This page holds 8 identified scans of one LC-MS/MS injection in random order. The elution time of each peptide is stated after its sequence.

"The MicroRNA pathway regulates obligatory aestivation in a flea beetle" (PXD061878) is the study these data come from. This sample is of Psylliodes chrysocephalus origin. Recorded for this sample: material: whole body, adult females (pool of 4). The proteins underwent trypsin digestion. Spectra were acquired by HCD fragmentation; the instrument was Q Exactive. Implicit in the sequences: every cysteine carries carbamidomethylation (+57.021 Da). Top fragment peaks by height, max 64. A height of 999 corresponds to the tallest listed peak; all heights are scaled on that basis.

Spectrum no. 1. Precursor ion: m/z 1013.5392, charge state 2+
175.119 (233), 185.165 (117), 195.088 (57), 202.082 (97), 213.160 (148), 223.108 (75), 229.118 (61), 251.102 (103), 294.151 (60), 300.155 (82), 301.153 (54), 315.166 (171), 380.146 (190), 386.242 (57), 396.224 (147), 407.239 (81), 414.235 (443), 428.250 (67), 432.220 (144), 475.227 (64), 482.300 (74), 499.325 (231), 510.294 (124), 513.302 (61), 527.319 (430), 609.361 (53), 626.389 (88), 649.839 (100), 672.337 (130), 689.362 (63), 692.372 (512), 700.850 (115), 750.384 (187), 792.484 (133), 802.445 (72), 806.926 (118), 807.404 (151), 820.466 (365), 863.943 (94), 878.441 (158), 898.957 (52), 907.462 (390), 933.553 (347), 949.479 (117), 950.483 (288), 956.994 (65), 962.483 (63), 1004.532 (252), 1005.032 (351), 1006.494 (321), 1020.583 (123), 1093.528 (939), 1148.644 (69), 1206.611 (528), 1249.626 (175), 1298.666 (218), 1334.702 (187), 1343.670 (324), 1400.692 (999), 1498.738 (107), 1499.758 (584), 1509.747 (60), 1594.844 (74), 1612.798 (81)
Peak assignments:
* 175.119 = y1
* 185.165 = a2
* 195.088 = internal-GH
* 202.082 = internal-SN
* 213.160 = b2
* 301.153 = internal-VSN
* 315.166 = internal-SNI
* 386.242 = a4
* 396.224 = b4-H2O
* 407.239 = internal-IVGH
* 414.235 = b4
* 432.220 = y3
* 499.325 = a5
* 510.294 = b5-NH3
* 527.319 = b5
* 609.361 = b6-NH3
* 626.389 = b6
* 672.337 = y12^2
* 692.372 = y5
* 700.850 = y13^2
* 750.384 = y14^2
* 806.926 = y15^2
* 807.404 = y6
* 820.466 = b8
* 863.943 = y16^2
* 878.441 = y7
* 898.957 = y17-NH3^2
* 907.462 = y17^2
* 933.553 = b9
* 949.479 = y8
* 956.994 = y18^2
* 1004.532 = precursor-H2O^2
* 1005.032 = precursor-NH3^2
* 1006.494 = y9
* 1020.583 = b10
* 1093.528 = y10
* 1148.644 = b12
* 1206.611 = y11
* 1334.702 = b14
* 1343.670 = y12
* 1400.692 = y13
* 1499.758 = y14
Possible sequences:
1. LVSNIVGHLSGAADFIQER (99%)
RT: 56.0 min

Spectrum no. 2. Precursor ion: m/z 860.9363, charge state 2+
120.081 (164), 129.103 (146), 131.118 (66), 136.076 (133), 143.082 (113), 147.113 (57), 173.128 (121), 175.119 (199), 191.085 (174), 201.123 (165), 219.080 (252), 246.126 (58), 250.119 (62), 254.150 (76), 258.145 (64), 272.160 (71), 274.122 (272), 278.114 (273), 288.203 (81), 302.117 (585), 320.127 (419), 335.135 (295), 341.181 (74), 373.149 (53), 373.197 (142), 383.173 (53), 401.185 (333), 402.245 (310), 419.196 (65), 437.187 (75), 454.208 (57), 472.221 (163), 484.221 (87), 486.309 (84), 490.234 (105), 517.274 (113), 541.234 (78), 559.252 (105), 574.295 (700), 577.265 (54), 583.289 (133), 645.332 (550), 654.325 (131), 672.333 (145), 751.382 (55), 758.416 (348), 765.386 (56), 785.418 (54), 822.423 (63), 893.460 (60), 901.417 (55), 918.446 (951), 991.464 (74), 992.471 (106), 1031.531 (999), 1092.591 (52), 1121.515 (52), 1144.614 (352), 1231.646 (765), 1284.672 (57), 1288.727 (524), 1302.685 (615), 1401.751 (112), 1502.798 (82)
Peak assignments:
* 173.128 = internal-TV-CO
* 175.119 = y1
* 191.085 = a2
* 201.123 = internal-TV
* 219.080 = b2
* 246.126 = internal-LC-CO
* 254.150 = internal-TVA-H2O
* 258.145 = internal-VAS
* 272.160 = internal-TVA
* 274.122 = internal-LC
* 288.203 = y2
* 302.117 = b3-H2O
* 320.127 = b3
* 401.185 = b4-H2O
* 402.245 = y3
* 419.196 = b4
* 472.221 = b5-H2O
* 490.234 = b5
* 517.274 = y4
* 559.252 = b6-H2O
* 574.295 = y5
* 577.265 = b6
* 645.332 = y6
* 672.333 = b7-H2O
* 758.416 = y7
* 785.418 = b8-H2O
* 901.417 = y8-NH3
* 918.446 = y8
* 1031.531 = y9
* 1144.614 = y10
* 1231.646 = y11
* 1284.672 = y12-H2O
* 1302.685 = y12
* 1401.751 = y13
* 1502.798 = y14
Possible sequences:
1. SMTVASLLCLAGDNIR (99%)
RT: 75.5 min

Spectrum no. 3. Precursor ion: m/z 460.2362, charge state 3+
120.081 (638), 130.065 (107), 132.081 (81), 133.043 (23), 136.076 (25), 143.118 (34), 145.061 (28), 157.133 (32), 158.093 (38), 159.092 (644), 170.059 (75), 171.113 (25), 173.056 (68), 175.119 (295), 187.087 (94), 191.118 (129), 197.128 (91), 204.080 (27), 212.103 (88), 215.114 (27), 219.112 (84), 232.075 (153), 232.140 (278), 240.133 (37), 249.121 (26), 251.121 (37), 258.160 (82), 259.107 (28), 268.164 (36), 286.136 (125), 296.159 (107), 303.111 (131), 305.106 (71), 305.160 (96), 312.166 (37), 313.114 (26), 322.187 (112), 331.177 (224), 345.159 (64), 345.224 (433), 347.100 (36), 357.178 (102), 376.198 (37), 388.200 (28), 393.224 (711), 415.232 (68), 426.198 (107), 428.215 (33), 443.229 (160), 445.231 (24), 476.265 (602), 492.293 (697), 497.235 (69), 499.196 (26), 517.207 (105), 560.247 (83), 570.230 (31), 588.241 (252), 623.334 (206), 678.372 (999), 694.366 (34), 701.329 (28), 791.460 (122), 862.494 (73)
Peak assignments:
* 120.081 = imm F
* 133.043 = imm C(cam)
* 143.118 = internal-GL-CO
* 145.061 = a2
* 158.093 = y1-NH3
* 159.092 = imm W
* 171.113 = internal-GL
* 173.056 = b2
* 175.119 = y1
* 191.118 = internal-AF-CO
* 204.080 = internal-AC-CO
* 219.112 = internal-AF
* 232.075 = internal-AC
* 286.136 = b3
* 303.111 = internal-ACA
* 305.160 = y2-NH3
* 322.187 = y2
* 331.177 = y5-NH3^2
* 345.159 = internal-LAC
* 357.178 = b4
* 376.198 = y3-NH3
* 393.224 = y3
* 492.293 = y4
* 499.196 = b5-H2O
* 517.207 = b5
* 560.247 = a6
* 570.230 = b6-H2O
* 588.241 = b6
* 678.372 = y5
* 701.329 = b7
* 791.460 = y6
* 862.494 = y7
Possible sequences:
1. DGLACAIWVAFR (99%)
RT: 79.9 min

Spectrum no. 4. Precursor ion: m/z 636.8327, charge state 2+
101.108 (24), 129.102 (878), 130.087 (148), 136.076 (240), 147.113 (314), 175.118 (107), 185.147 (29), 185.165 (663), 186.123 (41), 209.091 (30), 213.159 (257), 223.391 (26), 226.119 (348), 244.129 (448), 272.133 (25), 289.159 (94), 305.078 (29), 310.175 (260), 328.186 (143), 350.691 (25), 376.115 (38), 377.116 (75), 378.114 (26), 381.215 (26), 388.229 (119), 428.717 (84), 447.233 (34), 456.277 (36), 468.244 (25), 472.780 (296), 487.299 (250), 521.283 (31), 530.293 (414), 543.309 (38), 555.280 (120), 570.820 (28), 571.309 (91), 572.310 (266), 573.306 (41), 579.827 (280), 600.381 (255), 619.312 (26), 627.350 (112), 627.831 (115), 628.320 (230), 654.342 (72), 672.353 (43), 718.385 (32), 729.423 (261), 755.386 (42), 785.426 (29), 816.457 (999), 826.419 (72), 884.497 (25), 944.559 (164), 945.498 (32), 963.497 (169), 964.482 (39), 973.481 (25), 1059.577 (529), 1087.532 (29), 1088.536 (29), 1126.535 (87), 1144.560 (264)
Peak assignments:
* 101.108 = a1
* 129.102 = y1-H2O
* 130.087 = y1-NH3
* 136.076 = imm Y
* 147.113 = y1
* 186.123 = b2
* 226.119 = b3-NH3
* 310.175 = y2
* 350.691 = b8-H2O^2
* 381.215 = y3
* 447.233 = b5
* 468.244 = y4
* 555.280 = y5
* 619.312 = b7
* 627.831 = precursor-H2O^2
* 628.320 = precursor-NH3^2
* 654.342 = y6
* 718.385 = b8
* 755.386 = y7
* 826.419 = y8
* 945.498 = b11-H2O
* 963.497 = b11
* 973.481 = y9
* 1087.532 = y11
* 1088.536 = y11+i
* 1126.535 = b12
* 1144.560 = y12
Possible sequences:
1. KGGGFATVSSAYK (99%)
Probable second peptide in the scan: IVDKSEIVVNR, charge 2, m/z 636.37; its peaks: y1 175.118, b2 213.159, y2 289.159, b3 328.186, y3 388.229, b4 456.277, y4 487.299, b5 543.309, y5 600.381, b6 672.353, y6 729.423, y7 816.457, y9 1059.577
RT: 19.7 min

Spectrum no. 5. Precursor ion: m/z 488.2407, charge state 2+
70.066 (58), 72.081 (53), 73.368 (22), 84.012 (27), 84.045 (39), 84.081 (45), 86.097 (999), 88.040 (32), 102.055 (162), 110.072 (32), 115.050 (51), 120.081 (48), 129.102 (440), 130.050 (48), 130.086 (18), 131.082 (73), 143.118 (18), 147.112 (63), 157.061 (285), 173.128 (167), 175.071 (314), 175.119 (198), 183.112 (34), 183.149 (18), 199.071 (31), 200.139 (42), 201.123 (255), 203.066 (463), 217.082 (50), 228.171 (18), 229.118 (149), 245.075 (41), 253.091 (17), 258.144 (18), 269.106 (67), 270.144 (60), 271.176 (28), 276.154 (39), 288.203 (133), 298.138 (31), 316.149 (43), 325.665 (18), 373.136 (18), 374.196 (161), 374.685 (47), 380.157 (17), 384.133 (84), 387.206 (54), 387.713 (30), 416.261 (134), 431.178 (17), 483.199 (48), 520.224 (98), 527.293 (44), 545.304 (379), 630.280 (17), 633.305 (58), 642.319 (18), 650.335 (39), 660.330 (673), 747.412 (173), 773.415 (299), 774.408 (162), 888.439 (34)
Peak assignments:
* 84.045 = imm E-H2O
* 86.097 = imm L/I
* 88.040 = imm D
* 102.055 = imm E
* 175.071 = a2
* 175.119 = y1
* 201.123 = internal-DL-CO
* 203.066 = b2
* 217.082 = internal-DE-CO
* 229.118 = internal-DL
* 245.075 = internal-DE
* 271.176 = y2-NH3
* 288.203 = y2
* 298.138 = b3-H2O
* 316.149 = b3
* 373.136 = internal-DEQ
* 416.261 = y3
* 431.178 = b4
* 527.293 = y4-H2O
* 545.304 = y4
* 642.319 = y5-H2O
* 660.330 = y5
* 773.415 = y6
* 888.439 = y7
Possible sequences:
1. SDLDEQLR (99%)
RT: 21.0 min

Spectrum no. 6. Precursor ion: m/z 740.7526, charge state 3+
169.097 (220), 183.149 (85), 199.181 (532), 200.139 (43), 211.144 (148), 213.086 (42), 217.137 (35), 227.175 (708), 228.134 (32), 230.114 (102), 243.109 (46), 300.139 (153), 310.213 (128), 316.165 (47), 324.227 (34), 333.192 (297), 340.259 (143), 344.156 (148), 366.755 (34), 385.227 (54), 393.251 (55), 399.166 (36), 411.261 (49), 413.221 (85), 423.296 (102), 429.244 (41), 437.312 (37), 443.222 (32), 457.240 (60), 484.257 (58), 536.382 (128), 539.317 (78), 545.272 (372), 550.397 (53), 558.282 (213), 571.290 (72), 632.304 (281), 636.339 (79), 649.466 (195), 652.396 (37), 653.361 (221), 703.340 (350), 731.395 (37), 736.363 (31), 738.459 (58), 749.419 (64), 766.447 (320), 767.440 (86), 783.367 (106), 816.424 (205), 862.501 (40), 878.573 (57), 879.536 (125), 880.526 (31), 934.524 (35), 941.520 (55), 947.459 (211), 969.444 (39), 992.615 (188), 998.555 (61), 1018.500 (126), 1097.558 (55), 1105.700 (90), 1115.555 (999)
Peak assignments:
* 169.097 = internal-PA
* 183.149 = internal-LP-CO
* 199.181 = a2
* 200.139 = internal-NI-CO
* 211.144 = internal-LP
* 213.086 = internal-PD
* 227.175 = b2
* 228.134 = internal-NI
* 230.114 = internal-TQ
* 243.109 = internal-QN
* 300.139 = internal-PAM
* 310.213 = internal-PLV
* 316.165 = y2-NH3
* 324.227 = internal-ILP
* 333.192 = y2
* 340.259 = b3
* 344.156 = internal-TQN
* 399.166 = internal-PDW
* 411.261 = internal-PLVT
* 413.221 = internal-IPAM
* 423.296 = internal-LPLV
* 437.312 = b4
* 443.222 = internal-VTQN
* 457.240 = internal-TQNI
* 484.257 = internal-PAMLA
* 539.317 = internal-PLVTQ
* 545.272 = y4
* 550.397 = b5
* 558.282 = y10^2
* 571.290 = internal-PAMLAS
* 632.304 = y5
* 649.466 = b6
* 653.361 = internal-PLVTQN
* 703.340 = y6
* 816.424 = y7
* 878.573 = b8
* 947.459 = y8
* 992.615 = b9
* 1018.500 = y9
* 1105.700 = b10
* 1115.555 = y10
Possible sequences:
1. IILPLVTQNIPAMLASPDWK (99%)
RT: 85.6 min

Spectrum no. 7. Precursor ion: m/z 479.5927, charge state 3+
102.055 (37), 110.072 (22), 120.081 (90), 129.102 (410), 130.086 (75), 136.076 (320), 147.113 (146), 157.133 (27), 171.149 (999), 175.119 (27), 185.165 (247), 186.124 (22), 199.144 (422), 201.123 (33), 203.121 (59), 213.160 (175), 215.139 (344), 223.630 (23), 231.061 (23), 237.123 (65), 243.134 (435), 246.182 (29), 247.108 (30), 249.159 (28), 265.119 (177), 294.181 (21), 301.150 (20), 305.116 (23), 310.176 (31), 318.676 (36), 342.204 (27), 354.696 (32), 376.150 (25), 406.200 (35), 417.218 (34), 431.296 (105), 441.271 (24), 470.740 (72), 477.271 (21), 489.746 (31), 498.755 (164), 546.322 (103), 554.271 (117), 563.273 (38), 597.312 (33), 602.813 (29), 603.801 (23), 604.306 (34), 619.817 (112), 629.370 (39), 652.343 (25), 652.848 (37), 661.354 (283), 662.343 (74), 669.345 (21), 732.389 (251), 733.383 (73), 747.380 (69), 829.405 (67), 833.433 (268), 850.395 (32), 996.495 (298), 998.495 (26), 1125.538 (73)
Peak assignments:
* 102.055 = imm E
* 129.102 = y1-H2O
* 130.086 = y1-NH3
* 136.076 = imm Y
* 147.113 = y1
* 171.149 = a2
* 185.165 = internal-VL-CO
* 186.124 = internal-GK
* 199.144 = b2
* 213.160 = internal-VL
* 215.139 = internal-LE-CO
* 231.061 = internal-DD
* 237.123 = internal-YT-CO
* 243.134 = internal-LE
* 246.182 = y2
* 247.108 = internal-YT-H2O
* 265.119 = internal-YT
* 301.150 = internal-DGK
* 342.204 = internal-VLE
* 406.200 = internal-LEY
* 417.218 = y8^2
* 431.296 = y4
* 441.271 = b4
* 489.746 = y9-H2O^2
* 498.755 = y9^2
* 546.322 = y5
* 554.271 = y10-H2O^2
* 563.273 = y10^2
* 619.817 = y11^2
* 661.354 = y6
* 669.345 = y12^2
* 732.389 = y7
* 833.433 = y8
* 996.495 = y9
* 1125.538 = y10
Possible sequences:
1. VVLEYTADDGKVK (99%)
RT: 23.8 min

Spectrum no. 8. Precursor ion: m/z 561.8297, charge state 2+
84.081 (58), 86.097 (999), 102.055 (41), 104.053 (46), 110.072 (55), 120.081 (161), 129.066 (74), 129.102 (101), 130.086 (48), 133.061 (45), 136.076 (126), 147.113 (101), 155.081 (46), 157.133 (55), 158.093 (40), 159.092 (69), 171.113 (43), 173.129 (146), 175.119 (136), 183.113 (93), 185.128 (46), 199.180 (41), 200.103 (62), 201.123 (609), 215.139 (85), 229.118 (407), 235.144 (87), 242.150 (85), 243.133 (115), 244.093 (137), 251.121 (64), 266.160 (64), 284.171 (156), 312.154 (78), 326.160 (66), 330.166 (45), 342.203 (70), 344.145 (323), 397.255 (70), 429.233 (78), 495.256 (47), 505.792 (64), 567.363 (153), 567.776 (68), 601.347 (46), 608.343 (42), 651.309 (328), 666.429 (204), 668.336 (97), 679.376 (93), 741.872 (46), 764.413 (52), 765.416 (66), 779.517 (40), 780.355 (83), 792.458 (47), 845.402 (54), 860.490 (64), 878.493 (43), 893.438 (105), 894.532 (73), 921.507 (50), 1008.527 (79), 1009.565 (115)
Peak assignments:
* 84.081 = imm K-NH3
* 86.097 = imm L/I
* 110.072 = imm H
* 129.102 = y1-H2O
* 130.086 = y1-NH3
* 147.113 = y1
* 171.113 = internal-VA
* 201.123 = a2
* 229.118 = b2
* 266.160 = y2-H2O
* 284.171 = y2
* 344.145 = b3
* 397.255 = y3
* 567.363 = y5
* 666.429 = y6
* 779.517 = y7
* 894.532 = y8
* 1009.565 = y9
Possible sequences:
1. IDDIVAVIHK (99%)
RT: 33.5 min